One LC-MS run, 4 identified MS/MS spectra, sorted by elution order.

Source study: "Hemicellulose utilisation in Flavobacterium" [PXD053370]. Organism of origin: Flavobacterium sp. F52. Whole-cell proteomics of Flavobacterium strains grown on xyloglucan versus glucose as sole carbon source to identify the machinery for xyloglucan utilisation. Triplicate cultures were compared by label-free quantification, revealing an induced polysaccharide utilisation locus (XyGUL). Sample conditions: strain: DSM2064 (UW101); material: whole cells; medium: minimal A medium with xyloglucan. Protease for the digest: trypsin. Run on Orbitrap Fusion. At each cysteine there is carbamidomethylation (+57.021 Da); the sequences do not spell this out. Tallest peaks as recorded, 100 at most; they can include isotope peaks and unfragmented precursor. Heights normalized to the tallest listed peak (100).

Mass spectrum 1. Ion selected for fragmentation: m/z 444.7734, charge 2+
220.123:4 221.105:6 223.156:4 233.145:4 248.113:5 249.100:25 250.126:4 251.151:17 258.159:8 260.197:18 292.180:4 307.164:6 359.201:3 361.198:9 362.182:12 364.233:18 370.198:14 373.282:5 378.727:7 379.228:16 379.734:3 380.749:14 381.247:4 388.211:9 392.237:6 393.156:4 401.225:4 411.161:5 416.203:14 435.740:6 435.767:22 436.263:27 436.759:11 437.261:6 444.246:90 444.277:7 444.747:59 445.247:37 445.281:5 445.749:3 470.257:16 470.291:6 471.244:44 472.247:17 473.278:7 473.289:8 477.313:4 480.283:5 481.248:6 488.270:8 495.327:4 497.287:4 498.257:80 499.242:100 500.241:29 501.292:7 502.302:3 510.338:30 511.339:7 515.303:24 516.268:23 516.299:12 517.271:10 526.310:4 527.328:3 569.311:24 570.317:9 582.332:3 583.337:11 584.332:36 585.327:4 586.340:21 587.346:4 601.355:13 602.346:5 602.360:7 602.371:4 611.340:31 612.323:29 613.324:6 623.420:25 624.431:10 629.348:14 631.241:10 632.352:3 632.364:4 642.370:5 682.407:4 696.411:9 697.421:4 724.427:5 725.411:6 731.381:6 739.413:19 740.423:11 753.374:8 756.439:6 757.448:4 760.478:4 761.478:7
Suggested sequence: QHLHIIK, probability 0.99
Marked peaks: 260.197: y2+; 373.282: y3+; 510.338: y4+; 623.420: y5+; 760.478: y6+; 380.749: y6++; 516.268: b4+; 629.348: b5+; 248.113: b2-H2O+; 249.100: b2-NH3+; 361.198: b3-H2O+; 362.182: b3-NH3+; 498.257: b4-H2O+; 499.242: b4-NH3+; 250.126: b4-NH3++; 611.340: b5-H2O+; 612.323: b5-NH3+; 724.427: b6-H2O+; 725.411: b6-NH3+; 488.270: a4+; 601.355: a5+; 435.767: precursor-H2O++; 436.263: precursor-NH3++; 223.156: int(HL-CO); 251.151: int(HL); 364.233: int(LHI); 388.211: int(HLH); 477.313: int(LHII); 501.292: int(HLHI); 500.241: b4-NH3+ isotope; 511.339: y4+ isotope; 517.271: b4+ isotope; 602.360: a5+ isotope; 613.324: b5-NH3+ isotope

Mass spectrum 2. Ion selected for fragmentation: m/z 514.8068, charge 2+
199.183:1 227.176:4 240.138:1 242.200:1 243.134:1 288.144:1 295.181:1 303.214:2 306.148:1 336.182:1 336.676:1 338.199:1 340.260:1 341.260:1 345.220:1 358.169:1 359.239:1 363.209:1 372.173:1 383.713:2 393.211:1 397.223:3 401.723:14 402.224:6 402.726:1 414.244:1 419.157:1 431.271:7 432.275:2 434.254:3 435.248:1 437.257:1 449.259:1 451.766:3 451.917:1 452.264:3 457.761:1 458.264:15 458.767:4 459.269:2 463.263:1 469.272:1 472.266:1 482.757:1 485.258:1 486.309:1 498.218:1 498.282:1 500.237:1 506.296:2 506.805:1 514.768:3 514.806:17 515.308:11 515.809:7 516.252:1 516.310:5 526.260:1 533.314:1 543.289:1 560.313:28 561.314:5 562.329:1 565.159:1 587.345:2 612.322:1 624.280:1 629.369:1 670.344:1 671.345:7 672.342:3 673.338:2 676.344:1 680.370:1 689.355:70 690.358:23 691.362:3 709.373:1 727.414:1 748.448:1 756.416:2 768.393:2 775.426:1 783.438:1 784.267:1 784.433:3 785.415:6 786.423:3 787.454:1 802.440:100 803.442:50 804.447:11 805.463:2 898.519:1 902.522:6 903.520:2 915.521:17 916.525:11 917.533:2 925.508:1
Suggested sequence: LLLEEQKR, probability 0.99
Marked peaks: 303.214: y2+; 431.271: y3+; 560.313: y4+; 689.355: y5+; 802.440: y6+; 401.723: y6++; 915.521: y7+; 458.264: y7++; 227.176: b2+; 340.260: b3+; 414.244: y3-NH3+; 543.289: y4-NH3+; 671.345: y5-H2O+; 784.433: y6-H2O+; 785.415: y6-NH3+; 393.211: y6-NH3++; 449.259: y7-H2O++; 709.373: b6-NH3+; 199.183: a2+; 506.296: precursor-NH3++; 514.806: precursor++; 243.134: int(LE); 372.173: int(LEE); 485.258: int(LLEE); 500.237: int(LEEQ); 402.224: y6++ isotope; 402.726: y6++ 2nd isotope; 432.275: y3+ isotope; 458.767: y7++ isotope; 459.269: y7++ 2nd isotope; 515.308: precursor++ isotope; 515.809: precursor++ 2nd isotope; 516.310: precursor++ 3rd isotope; 561.314: y4+ isotope; 672.342: y5-H2O+ isotope; 690.358: y5+ isotope; 691.362: y5+ 2nd isotope; 786.423: y6-NH3+ isotope; 803.442: y6+ isotope; 804.447: y6+ 2nd isotope; 916.525: y7+ isotope; 917.533: y7+ 2nd isotope

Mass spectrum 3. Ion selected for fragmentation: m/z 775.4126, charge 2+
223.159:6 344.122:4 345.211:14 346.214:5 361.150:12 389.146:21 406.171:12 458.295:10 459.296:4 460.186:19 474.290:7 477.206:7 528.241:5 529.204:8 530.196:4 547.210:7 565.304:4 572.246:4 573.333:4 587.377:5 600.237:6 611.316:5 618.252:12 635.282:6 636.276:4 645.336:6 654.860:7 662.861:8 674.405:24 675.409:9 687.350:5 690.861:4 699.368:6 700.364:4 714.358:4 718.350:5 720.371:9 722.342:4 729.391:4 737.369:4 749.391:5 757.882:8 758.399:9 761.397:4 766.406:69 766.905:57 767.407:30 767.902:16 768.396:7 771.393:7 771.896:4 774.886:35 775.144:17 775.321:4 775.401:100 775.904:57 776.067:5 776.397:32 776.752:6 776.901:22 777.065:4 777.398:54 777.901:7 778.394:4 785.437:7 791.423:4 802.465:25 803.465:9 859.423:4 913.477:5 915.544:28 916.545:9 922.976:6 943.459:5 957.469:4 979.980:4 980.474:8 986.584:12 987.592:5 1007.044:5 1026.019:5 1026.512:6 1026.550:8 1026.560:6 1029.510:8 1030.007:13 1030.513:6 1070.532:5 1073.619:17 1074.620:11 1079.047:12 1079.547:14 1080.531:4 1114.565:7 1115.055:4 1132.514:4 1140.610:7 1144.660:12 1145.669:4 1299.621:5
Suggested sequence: QNYASALQSLDIVK, probability 0.99
Marked peaks: 474.290: y4+; 587.377: y5+; 674.405: y6+; 802.465: y7+; 915.544: y8+; 986.584: y9+; 1073.619: y10+; 1144.660: y11+; 406.171: b3+; 477.206: b4+; 635.282: b6+; 785.437: y7-NH3+; 389.146: b3-NH3+; 460.186: b4-NH3+; 547.210: b5-NH3+; 618.252: b6-NH3+; 766.406: precursor-H2O++; 675.409: y6+ isotope; 766.905: precursor-H2O++ isotope; 767.407: precursor-H2O++ 2nd isotope; 767.902: precursor-H2O++ 3rd isotope; 803.465: y7+ isotope; 916.545: y8+ isotope; 987.592: y9+ isotope; 1074.620: y10+ isotope; 1145.669: y11+ isotope

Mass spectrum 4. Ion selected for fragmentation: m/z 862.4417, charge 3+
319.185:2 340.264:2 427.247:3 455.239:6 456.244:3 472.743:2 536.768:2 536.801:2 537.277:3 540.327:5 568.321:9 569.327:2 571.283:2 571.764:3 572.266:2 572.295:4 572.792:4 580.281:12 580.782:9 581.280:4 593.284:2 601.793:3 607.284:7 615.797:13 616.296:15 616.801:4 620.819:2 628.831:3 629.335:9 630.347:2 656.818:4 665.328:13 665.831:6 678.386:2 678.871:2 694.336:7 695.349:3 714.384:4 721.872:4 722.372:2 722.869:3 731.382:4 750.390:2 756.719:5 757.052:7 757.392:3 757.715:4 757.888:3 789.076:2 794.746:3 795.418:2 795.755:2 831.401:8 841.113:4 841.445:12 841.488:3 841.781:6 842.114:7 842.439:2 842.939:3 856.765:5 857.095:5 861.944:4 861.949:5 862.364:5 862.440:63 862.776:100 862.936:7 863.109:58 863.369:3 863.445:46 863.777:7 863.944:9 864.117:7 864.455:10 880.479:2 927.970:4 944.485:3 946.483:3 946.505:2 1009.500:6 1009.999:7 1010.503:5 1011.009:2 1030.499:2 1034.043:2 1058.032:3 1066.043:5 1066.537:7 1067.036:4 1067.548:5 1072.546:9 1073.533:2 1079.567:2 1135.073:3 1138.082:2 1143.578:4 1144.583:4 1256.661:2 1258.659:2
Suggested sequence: GFLHLYNGQEAVLAGALHAM[Oxidation]DLTK, probability 0.99
Marked peaks: 694.336: y6+; 831.401: y7+; 944.485: y8+; 472.743: y8++; 1072.546: y10+; 536.768: y10++; 1143.578: y11+; 572.295: y11++; 1256.661: y12+; 628.831: y12++; 927.970: y18++; 1009.500: y19++; 1066.043: y20++; 756.719: y21+++; 455.239: b4+; 568.321: b5+; 731.382: b6+; 1030.499: b9+; 580.281: b10++; 615.797: b11++; 665.328: b12++; 721.872: b13++; 946.505: b18++; 630.347: y6-CH4SO+; 880.479: y8-CH4SO+; 1034.043: y20-CH4SO++; 571.283: b10-H2O++; 571.764: b10-NH3++; 607.284: b11-NH3++; 656.818: b12-NH3++; 540.327: a5+; 841.113: precursor-CH4SO+++; 856.765: precursor-NH3+++; 862.440: precursor+++; 456.244: b4+ isotope; 569.327: b5+ isotope; 572.266: b10-NH3++ isotope; 572.792: y11++ isotope; 580.782: b10++ isotope; 581.280: b10++ 2nd isotope; 616.296: b11++ isotope; 616.801: b11++ 2nd isotope; 665.831: b12++ isotope; 722.372: b13++ isotope; 722.869: b13++ 2nd isotope; 757.052: y21+++ isotope; 757.392: y21+++ 2nd isotope; 857.095: precursor-NH3+++ isotope; 862.776: precursor+++ isotope; 863.109: precursor+++ 2nd isotope; 863.445: precursor+++ 3rd isotope; 1009.999: y19++ isotope; 1010.503: y19++ 2nd isotope; 1011.009: y19++ 3rd isotope; 1066.537: y20++ isotope; 1067.036: y20++ 2nd isotope; 1144.583: y11+ isotope